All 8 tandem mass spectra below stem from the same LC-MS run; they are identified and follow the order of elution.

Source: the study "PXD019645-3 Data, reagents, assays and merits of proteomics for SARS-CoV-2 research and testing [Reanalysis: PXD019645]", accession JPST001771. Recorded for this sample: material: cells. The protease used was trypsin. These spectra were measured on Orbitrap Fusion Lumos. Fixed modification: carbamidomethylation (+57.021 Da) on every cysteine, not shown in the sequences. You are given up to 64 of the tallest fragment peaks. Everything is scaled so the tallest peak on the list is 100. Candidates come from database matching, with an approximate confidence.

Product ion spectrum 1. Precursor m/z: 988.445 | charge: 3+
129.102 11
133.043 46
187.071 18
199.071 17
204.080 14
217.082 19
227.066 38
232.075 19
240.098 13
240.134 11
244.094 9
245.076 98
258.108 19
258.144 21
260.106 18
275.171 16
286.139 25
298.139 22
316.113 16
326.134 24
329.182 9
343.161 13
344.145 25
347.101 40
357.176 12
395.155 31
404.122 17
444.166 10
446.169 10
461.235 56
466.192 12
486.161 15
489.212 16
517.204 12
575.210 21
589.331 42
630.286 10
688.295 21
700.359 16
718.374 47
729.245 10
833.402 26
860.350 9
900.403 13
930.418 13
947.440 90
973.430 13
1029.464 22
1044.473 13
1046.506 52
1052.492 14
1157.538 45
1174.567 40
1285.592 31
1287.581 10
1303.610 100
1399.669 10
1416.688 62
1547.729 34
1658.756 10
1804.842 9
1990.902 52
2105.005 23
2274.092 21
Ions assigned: 275.171 is y2+ +QK; 461.235 is y4+ +GE; 589.331 is y5+ +K; 718.374 is y6+ +E; 833.402 is y7+ +D; 947.440 is y8+ +N; 1046.506 is y9+ +V; 1174.567 is y10+ +Q; 1303.610 is y11+ +E; 1416.688 is y12+ +I; 1547.729 is y13+ +M; 1804.842 is y15+ +EQ; 1990.902 is y17+ +GE; 1052.492 is y18++ +L; 2274.092 is y20+ +GL; 245.076 is b2+ +ED; 344.145 is b3+ +V; 575.210 is b5+ +CA; 860.350 is b8+ +DGL; 973.430 is b9+ +L; 129.102 is y1-H2O+; 258.144 is y2-NH3+; 700.359 is y6-H2O+; 930.418 is y8-NH3+; 1157.538 is y10-NH3+; 1285.592 is y11-H2O+; 1399.669 is y12-NH3+; 1658.756 is y14-NH3+; 227.066 is b2-H2O+; 326.134 is b3-H2O+; 486.161 is b4-H2O+; 729.245 is b7-H2O+; 217.082 is a2+; 187.071 is int(AD); 204.080 is int(CA-CO); 232.075 is int(CA); 240.098 is int(EQ-H2O); 244.094 is int(ADG); 258.108 is int(EQ); 260.106 is int(VC); 286.139 is int(DGL); 316.113 is int(GEE); 347.101 is int(CAD); 357.176 is int(EQV); 404.122 is int(CADG); 446.169 is int(DVCA); 133.043 is imm C(cam)
Proposed peptides:
* EDVCADGLLGEEQMIEQVNDEKGEQK (99%)

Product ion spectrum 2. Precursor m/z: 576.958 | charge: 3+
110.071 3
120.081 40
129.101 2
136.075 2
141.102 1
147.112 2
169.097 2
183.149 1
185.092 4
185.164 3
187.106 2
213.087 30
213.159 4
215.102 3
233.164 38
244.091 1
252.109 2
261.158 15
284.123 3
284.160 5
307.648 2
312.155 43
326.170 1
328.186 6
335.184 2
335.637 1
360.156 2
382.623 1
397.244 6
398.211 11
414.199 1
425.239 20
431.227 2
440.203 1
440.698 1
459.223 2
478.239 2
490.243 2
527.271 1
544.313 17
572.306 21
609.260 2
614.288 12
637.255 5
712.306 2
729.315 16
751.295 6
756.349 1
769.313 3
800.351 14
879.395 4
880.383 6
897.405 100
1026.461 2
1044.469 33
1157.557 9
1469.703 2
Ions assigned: 147.112 is y1+ +K; 398.211 is y3+ +HN; 614.288 is y5+ +SE; 307.648 is y5++; 729.315 is y6+ +D; 800.351 is y7+ +A; 897.405 is y8+ +P; 1044.469 is y9+ +F; 1157.557 is y10+ +L; 490.243 is y13+++ +PDV; 261.158 is b2+ +LF; 572.306 is b5+ +PDV; 129.101 is y1-H2O+; 879.395 is y8-H2O+; 880.383 is y8-NH3+; 440.203 is y8-H2O++; 1026.461 is y9-H2O+; 233.164 is a2+; 544.313 is a5+; 141.102 is int(PA-CO); 169.097 is int(PA); 185.092 is int(PD-CO); 185.164 is int(VL-CO); 187.106 is int(DV-CO); 213.087 is int(PD); 213.159 is int(VL); 215.102 is int(DV); 252.109 is int(HN); 284.123 is int(PAD); 312.155 is int(PDV); 328.186 is int(DVL); 360.156 is int(FPD); 425.239 is int(PDVL); 459.223 is int(FPDV); 637.255 is int(PADSEH); 110.071 is imm H; 120.081 is imm F
Proposed peptides:
* LFPDVLFPADSEHNK (99%)

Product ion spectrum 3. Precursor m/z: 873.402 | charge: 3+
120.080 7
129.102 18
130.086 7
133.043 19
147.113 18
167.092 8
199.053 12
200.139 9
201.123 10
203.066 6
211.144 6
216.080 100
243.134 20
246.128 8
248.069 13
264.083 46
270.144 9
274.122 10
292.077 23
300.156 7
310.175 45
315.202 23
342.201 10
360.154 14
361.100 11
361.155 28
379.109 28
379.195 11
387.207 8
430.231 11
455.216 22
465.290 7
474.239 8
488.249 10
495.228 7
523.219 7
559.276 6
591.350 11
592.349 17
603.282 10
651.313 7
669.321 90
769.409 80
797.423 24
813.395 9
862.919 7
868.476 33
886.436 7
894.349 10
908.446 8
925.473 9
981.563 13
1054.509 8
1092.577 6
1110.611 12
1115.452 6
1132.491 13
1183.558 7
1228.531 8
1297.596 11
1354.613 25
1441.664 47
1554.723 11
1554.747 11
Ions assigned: 147.113 is y1+ +K; 310.175 is y2+ +Y; 669.321 is y5+ +PFD; 797.423 is y6+ +K; 925.473 is y7+ +Q; 1054.509 is y8+ +E; 1183.558 is y9+ +E; 1297.596 is y10+ +N; 1354.613 is y11+ +G; 1441.664 is y12+ +S; 1554.747 is y13+ +L; 813.395 is y14++ +A; 862.919 is y15++ +V; 292.077 is b2+ +CM; 379.109 is b3+ +S; 894.349 is b7+; 129.102 is y1-H2O+; 130.086 is y1-NH3+; 651.313 is y5-H2O+; 908.446 is y7-NH3+; 361.100 is b3-H2O+; 133.043 is a1+; 264.083 is a2+; 201.123 is int(LS); 243.134 is int(LE); 246.128 is int(CL-CO); 248.069 is int(SC); 274.122 is int(CL); 300.156 is int(EVA); 342.201 is int(LEV); 360.154 is int(PFD); 361.155 is int(SCL); 387.207 is int(CLL); 474.239 is int(SCLL); 488.249 is int(KPFD); 523.219 is int(PFDY); 120.080 is imm F
Proposed peptides:
* CMSCLLEVALSGNEEQKPFDYK (99%)

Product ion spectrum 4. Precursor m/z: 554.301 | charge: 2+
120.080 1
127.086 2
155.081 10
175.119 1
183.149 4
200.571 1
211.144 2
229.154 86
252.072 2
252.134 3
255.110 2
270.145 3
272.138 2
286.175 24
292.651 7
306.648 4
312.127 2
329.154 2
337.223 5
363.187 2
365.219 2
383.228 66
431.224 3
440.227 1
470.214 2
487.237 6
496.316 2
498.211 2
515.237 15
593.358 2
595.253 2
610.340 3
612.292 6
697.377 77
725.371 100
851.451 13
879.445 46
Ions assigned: 229.154 is y2+ +PL; 286.175 is y3+ +G; 383.228 is y4+ +P; 496.316 is y5+ +L; 593.358 is y6+ +P; 272.138 is b2+ +DR; 329.154 is b3+ +G; 515.237 is b4+ +W; 612.292 is b5+ +P; 306.648 is b5++; 725.371 is b6+ +L; 363.187 is b6++; 879.445 is b8+ +PG; 440.227 is b8++; 211.144 is y2-H2O+; 365.219 is y4-H2O+; 255.110 is b2-NH3+; 312.127 is b3-NH3+; 498.211 is b4-NH3+; 595.253 is b5-NH3+; 431.224 is b8-H2O++; 487.237 is a4+; 697.377 is a6+; 851.451 is a8+; 127.086 is int(PG-CO); 155.081 is int(PG); 252.134 is int(PGP)
Proposed peptides:
* DRGWPLPGPL (99%)

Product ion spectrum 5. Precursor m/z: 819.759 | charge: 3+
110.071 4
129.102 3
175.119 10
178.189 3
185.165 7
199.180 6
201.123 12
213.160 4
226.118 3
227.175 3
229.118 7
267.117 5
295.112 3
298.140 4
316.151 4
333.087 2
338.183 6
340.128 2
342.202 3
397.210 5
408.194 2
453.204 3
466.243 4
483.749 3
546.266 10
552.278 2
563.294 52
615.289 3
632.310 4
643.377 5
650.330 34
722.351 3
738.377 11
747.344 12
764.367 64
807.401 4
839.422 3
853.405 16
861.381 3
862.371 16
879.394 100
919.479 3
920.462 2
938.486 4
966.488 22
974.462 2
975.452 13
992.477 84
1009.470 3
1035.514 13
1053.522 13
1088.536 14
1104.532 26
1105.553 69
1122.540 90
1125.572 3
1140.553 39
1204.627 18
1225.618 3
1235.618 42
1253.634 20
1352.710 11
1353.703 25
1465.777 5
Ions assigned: 175.119 is y1+ +R; 338.183 is y2+ +Y; 466.243 is y4+ +GA; 563.294 is y5+ +P; 650.330 is y6+ +S; 764.367 is y7+ +N; 879.394 is y8+ +D; 992.477 is y9+ +L; 1105.553 is y10+ +I; 1204.627 is y11+ +V; 229.118 is b2+ +DL; 316.151 is b3+ +S; 738.377 is b7+; 853.405 is b8+ +D; 966.488 is b9+ +L; 483.749 is b9++; 1053.522 is b10+ +S; 1140.553 is b11+ +S; 1253.634 is b12+ +I; 1352.710 is b13+ +V; 1465.777 is b14+ +I; 546.266 is y5-NH3+; 632.310 is y6-H2O+; 747.344 is y7-NH3+; 861.381 is y8-H2O+; 862.371 is y8-NH3+; 974.462 is y9-H2O+; 975.452 is y9-NH3+; 1088.536 is y10-NH3+; 298.140 is b3-H2O+; 397.210 is b4-H2O+; 1035.514 is b10-H2O+; 1122.540 is b11-H2O+; 1235.618 is b12-H2O+; 201.123 is a2+; 185.165 is int(IV-CO); 199.180 is int(IL-CO); 213.160 is int(IV); 226.118 is int(PGA); 227.175 is int(IL); 340.128 is int(HSD); 342.202 is int(ILD); 110.071 is imm H
Proposed peptides:
* DLSVVHSDLSSIVILDNSPGAYR (99%)

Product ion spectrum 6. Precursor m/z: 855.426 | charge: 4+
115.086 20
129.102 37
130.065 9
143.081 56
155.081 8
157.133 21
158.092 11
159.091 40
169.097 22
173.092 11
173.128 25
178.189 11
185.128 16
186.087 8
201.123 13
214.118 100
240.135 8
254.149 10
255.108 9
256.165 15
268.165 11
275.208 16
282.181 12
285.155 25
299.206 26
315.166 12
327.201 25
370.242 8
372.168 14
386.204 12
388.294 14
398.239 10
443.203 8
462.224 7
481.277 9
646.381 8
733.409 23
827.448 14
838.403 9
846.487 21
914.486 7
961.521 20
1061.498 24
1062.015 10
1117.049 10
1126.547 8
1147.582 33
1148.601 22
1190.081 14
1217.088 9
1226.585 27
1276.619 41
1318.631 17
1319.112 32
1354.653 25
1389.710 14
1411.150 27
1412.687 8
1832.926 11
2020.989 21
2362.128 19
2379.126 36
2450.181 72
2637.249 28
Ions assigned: 275.208 is y2+ +KK; 388.294 is y3+ +L; 646.381 is y5+ +EE; 733.409 is y6+ +S; 846.487 is y7+ +L; 961.521 is y8+ +D; 1147.582 is y10+ +GE; 1276.619 is y11+ +E; 1389.710 is y12+ +L; 1832.926 is y15+ +KEW; 2020.989 is y17+ +GM; 2379.126 is y20+ +EQT; 1190.081 is y20++; 2450.181 is y21+ +A; 1318.631 is y22++ +W; 143.081 is b2+ +AA; 214.118 is b3+ +A; 327.201 is b4+ +L; 398.239 is b5+ +A; 129.102 is y1-H2O+; 1117.049 is y19-NH3++; 2362.128 is y20-NH3+; 1217.088 is y21-NH3++; 481.277 is b6-H2O+; 115.086 is a2+; 299.206 is a4+; 370.242 is a5+; 155.081 is int(AT-H2O); 157.133 is int(AL-CO); 158.092 is int(NA-CO); 173.092 is int(AT); 173.128 is int(TV-CO); 185.128 is int(AL); 186.087 is int(NA); 201.123 is int(TV); 256.165 is int(AAL); 285.155 is int(VNA); 315.166 is int(TVN); 372.168 is int(NAW); 386.204 is int(ATVN); 443.203 is int(NAWA); 159.091 is imm W
Proposed peptides:
* AAALATVNAWAEQTGMKEWLEGEDLSEELKK (99%)

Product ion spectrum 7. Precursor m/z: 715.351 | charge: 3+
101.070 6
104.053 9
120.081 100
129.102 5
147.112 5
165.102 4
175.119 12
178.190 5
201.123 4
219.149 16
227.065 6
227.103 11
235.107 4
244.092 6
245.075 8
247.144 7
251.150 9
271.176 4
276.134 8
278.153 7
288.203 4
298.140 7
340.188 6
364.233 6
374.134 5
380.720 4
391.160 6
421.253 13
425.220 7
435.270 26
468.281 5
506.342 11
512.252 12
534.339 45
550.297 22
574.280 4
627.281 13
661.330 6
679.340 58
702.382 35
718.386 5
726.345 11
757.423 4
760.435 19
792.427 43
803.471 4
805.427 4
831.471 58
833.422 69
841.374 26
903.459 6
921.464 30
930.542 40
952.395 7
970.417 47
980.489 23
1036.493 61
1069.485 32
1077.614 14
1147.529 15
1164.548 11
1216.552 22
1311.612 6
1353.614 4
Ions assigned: 175.119 is y1+ +R; 288.203 is y2+ +L; 435.270 is y3+ +F; 550.297 is y4+ +D; 679.340 is y5+ +E; 792.427 is y6+ +I; 921.464 is y7+ +E; 1036.493 is y8+ +D; 1164.548 is y9+ +Q; 1311.612 is y10+ +F; 468.281 is b4+; 702.382 is b6+ +SF; 833.422 is b7+ +M; 980.489 is b8+ +F; 271.176 is y2-NH3+; 661.330 is y5-H2O+; 903.459 is y7-H2O+; 1147.529 is y9-NH3+; 805.427 is a7+; 201.123 is int(IS); 227.065 is int(DE-H2O); 227.103 is int(PE); 235.107 is int(SF); 244.092 is int(QD); 245.075 is int(DE); 276.134 is int(FQ); 340.188 is int(PEI); 391.160 is int(FQD); 101.070 is imm Q; 104.053 is imm M; 120.081 is imm F
Proposed peptides:
* KPEISFMFQDEIEDFLR (99%)
Looks chimeric with: LHLGIPEAVFVEDVDSFMK (3+, m/z 716.04): 147.112 is y1+; 251.150 is b2+; 278.153 is y2+; 364.233 is b3+; 421.253 is b4+; 425.220 is y3+; 512.252 is y4+; 534.339 is b5+; 627.281 is y5+; 726.345 is y6+; 760.435 is b7+; 831.471 is b8+; 841.374 is y7+; 930.542 is b9+; 970.417 is y8+; 1069.485 is y9+; 1077.614 is b10+; 1216.552 is y10+

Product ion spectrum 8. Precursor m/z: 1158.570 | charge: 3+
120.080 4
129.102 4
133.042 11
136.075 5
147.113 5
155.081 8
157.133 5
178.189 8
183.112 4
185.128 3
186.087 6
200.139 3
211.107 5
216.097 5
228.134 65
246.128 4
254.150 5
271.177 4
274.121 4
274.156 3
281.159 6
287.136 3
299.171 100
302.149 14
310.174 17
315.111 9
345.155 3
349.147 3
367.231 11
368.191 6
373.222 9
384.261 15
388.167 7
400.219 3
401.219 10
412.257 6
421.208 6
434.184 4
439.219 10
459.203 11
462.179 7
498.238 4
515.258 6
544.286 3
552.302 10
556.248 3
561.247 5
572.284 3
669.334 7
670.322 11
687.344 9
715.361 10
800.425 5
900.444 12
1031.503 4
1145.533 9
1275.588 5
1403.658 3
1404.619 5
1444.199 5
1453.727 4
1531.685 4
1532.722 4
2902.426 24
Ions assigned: 147.113 is y1+ +K; 310.174 is y2+ +Y; 439.219 is y3+ +E; 552.302 is y4+ +I; 715.361 is y5+ +Y; 900.444 is y7+ +GQ; 1031.503 is y8+ +M; 1145.533 is y9+ +N; 1531.685 is y12+ +KEE; 2902.426 is y25+; 228.134 is b2+ +LN; 299.171 is b3+ +A; 412.257 is b4+ +I; 572.284 is b5+ +C; 669.334 is b6+ +P; 129.102 is y1-H2O+; 421.208 is y3-H2O+; 211.107 is b2-NH3+; 281.159 is b3-H2O+; 200.139 is a2+; 271.177 is a3+; 384.261 is a4+; 155.081 is int(PG); 157.133 is int(AI-CO); 185.128 is int(AI); 186.087 is int(NA); 216.097 is int(NT); 246.128 is int(IC-CO); 274.121 is int(IC); 287.136 is int(NTA); 302.149 is int(PGF); 315.111 is int(CPG); 349.147 is int(GQY); 400.219 is int(NTAI); 401.219 is int(PGFV); 459.203 is int(NAIC); 462.179 is int(CPGF); 515.258 is int(PGFVN); 120.080 is imm F; 133.042 is imm C(cam); 136.075 is imm Y
Proposed peptides:
* LNAICPGFVNTAILESIEKEENMGQYIEYK (90%)